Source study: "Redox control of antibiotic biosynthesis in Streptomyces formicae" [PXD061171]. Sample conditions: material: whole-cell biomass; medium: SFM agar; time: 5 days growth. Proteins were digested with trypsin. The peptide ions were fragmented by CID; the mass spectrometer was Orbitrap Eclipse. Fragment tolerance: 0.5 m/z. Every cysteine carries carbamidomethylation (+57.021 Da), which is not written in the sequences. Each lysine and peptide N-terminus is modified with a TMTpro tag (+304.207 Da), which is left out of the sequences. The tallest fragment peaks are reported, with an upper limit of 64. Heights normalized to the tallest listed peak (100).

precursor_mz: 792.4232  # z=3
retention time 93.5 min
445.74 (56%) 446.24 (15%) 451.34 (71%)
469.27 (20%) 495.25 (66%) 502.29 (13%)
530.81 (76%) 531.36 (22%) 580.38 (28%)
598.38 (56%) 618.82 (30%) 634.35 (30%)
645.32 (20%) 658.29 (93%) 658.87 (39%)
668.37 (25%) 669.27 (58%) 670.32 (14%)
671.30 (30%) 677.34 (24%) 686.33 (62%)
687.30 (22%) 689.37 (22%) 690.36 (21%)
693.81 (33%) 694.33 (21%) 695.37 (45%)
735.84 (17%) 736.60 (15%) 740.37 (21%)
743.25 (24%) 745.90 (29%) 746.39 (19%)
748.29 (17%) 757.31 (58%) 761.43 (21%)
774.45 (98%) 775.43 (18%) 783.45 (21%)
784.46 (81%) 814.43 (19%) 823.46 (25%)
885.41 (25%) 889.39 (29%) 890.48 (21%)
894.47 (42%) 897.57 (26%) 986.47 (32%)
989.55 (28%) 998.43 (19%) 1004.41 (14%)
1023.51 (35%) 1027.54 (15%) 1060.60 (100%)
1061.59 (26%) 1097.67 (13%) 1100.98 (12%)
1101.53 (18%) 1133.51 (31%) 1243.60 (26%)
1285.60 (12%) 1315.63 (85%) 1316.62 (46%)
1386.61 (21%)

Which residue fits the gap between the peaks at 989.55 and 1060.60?
The distance between the peaks is 71.05, which fits the residue mass of alanine (A), 71.04.

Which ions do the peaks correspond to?
mz,ion
469.27,y3 +FFR
598.38,y4 +E
814.43,y6 +DT
885.41,y7 +A
998.43,y8 +I
1315.63,y11 +PGY
658.29,y11²⁺
1386.61,y12 +A
693.81,y12²⁺
743.25,y13²⁺ +V
677.34,b4
989.55,b7 +NVV
1060.60,b8 +A
689.37,b11²⁺ +PGY
745.90,b12²⁺ +I
889.39,b15²⁺ +ADT
1027.54,b17²⁺ +EF
1101.53,b18²⁺ +F
451.34,y3-H2O
580.38,y4-H2O
1061.59,b8 13C
1316.62,y11 13C

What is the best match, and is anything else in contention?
{"SITANVVAPGYIADTEFFR": "99%"}

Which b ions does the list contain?
b4, b7, b8, b11, b12, b15, b17 and b18.